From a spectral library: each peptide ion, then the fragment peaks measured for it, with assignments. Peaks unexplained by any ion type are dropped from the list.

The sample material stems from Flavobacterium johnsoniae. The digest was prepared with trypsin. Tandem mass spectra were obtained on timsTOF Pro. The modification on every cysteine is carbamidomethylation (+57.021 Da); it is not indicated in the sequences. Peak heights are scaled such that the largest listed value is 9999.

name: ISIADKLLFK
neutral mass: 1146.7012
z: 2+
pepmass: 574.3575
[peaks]
    [276.168,199] (y2-H2O)
    [294.179,574] (y2)
    [296.195,482] (b3-H2O)
    [314.206,304] (b3)
    [407.267,391] (y3)
    [417.759,304] (y7++)
    [428.251,356] (internal IADK)
    [470.297,341] (internal DKLL)
    [500.267,313] (b5)
    [520.348,821] (y4)
    [610.356,308] (b6-H2O)
    [628.362,1269] (b6)
    [648.448,1333] (y5)
    [723.453,225] (b7-H2O)
    [741.450,1416] (b7)
    [763.469,1240] (y6)
    [826.537,213] (a8)
    [834.507,6835] (y7)
    [854.539,1164] (b8)
    [947.593,4816] (y8)
    [973.604,294] (a9)
    [1001.600,536] (b9)
    [1017.614,149] (y9-NH3)
    [1034.626,9999] (y9)
Reliability: 0.99

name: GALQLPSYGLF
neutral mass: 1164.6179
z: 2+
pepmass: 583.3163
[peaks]
    [242.147,1285] (b3)
    [336.189,1053] (y3)
    [353.183,839] (b4-NH3)
    [370.208,1268] (b4)
    [466.262,1125] (b5-NH3)
    [483.299,1018] (b5)
    [499.258,821] (y4)
    [580.338,607] (b6)
    [667.378,589] (b7)
    [683.339,9999] (y6)
    [796.425,982] (y7)
    [887.468,3393] (b9)
    [1000.531,768] (b10)
Reliability: 0.99